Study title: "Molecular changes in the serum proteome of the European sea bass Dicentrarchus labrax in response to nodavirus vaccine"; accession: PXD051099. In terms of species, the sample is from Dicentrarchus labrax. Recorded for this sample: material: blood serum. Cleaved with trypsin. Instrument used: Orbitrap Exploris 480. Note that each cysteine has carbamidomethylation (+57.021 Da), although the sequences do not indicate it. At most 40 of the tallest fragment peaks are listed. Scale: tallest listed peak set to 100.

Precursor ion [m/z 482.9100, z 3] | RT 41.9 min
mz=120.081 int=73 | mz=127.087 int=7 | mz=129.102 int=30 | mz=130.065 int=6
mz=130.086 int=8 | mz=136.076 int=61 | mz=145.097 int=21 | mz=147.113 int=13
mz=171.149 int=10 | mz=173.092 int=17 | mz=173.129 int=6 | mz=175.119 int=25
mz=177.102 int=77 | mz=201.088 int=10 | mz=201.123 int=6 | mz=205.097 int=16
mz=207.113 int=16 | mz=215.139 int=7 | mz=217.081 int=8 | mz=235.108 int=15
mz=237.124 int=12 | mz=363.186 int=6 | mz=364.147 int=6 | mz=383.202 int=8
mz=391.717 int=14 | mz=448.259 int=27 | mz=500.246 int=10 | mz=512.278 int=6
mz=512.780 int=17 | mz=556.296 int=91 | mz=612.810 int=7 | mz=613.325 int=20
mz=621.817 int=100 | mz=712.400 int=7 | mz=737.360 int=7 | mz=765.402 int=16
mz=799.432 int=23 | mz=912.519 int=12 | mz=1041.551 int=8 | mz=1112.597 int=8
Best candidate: GFMSELPQRPER
Assignment confidence: 0.99
Molecular formula: C62H99N19O19S
Error: -0.3 ppm
Matched intensity: 57%
Bond coverage: 6 of 11
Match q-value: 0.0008
From protein: Complement C4B (Chido/Rodgers blood group) (LOC127366977, A0A8C4ES51)
Precursor neutral mass: 1445.708 Da
Order taken from the database: G1-F2, P7-E11
Ion assignments: {"immonium F": 120.081, "y1": 175.119, "a2": 177.102, "b2": 205.097, "int SE": 217.081, "y3-H2O": 383.202, "y6^2": 391.717, "y7^2": 448.259, "y8^2": 512.780, "y9^2": 556.296, "y10-H2O^2": 612.810, "y10^2": 621.817, "y6-NH3": 765.402}
Looks chimeric with: ATYAELSVLHSEK, 3+, precursor 483.25. Ions: y1 147.113, b2 173.092, y3 363.186, y4 500.246, y6 712.400, y7 799.432, y8 912.519, y9 1041.551, y10 1112.597